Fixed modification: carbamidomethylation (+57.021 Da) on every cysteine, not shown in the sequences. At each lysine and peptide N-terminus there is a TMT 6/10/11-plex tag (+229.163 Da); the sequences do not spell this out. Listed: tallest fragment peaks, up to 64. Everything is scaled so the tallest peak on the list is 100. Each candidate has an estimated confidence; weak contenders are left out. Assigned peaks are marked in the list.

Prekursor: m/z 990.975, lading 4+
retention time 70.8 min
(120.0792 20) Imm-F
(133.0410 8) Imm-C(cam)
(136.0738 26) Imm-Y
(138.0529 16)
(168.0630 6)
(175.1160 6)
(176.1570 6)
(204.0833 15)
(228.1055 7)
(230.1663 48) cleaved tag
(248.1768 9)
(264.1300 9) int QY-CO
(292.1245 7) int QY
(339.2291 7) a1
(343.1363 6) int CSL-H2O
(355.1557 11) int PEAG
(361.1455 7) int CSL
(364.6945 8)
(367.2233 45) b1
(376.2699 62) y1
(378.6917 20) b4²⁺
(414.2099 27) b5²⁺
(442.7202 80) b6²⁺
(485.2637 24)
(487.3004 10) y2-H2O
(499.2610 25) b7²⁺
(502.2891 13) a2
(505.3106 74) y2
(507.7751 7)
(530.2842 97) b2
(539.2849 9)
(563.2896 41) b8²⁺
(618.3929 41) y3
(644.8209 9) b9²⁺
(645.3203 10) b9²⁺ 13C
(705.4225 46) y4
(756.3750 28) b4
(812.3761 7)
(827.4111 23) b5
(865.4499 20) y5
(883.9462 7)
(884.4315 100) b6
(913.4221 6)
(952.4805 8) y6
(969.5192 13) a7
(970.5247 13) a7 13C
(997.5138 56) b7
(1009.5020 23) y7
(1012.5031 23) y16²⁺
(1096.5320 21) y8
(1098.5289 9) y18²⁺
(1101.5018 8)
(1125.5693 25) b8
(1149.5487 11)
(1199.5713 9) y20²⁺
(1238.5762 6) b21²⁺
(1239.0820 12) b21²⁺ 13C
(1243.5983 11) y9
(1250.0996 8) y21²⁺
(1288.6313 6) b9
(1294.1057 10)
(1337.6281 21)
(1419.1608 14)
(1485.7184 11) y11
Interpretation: HYPEAGIQYSSTTTGDGRPLDIEFSGSCSLEK
Probability correct: 0.99
Mods: only the fixed ones
Calculated mass: 3959.9253 Da
Explained intensity: 86%
Backbone bonds with an ion: 22 of 31
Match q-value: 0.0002
Protein: NADH dehydrogenase [ubiquinone] 1 alpha subcomplex subunit 10, mitochondrial (Ndufa10, Q99LC3)
Protein positions: 85-116
Species: Mus musculus
Observed mass: 3959.871 Da

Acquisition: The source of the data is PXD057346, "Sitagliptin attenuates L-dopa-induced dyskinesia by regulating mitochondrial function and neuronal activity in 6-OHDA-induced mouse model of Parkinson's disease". Organism(s): Mus musculus. The sample: run type: fraction series; material: striatum; mixed conditions: vehicle + L-dopa and sitagliptin + L-dopa; fraction: fraction 09. The protease used was trypsin. Acquired on Orbitrap Exploris 240 with HCD.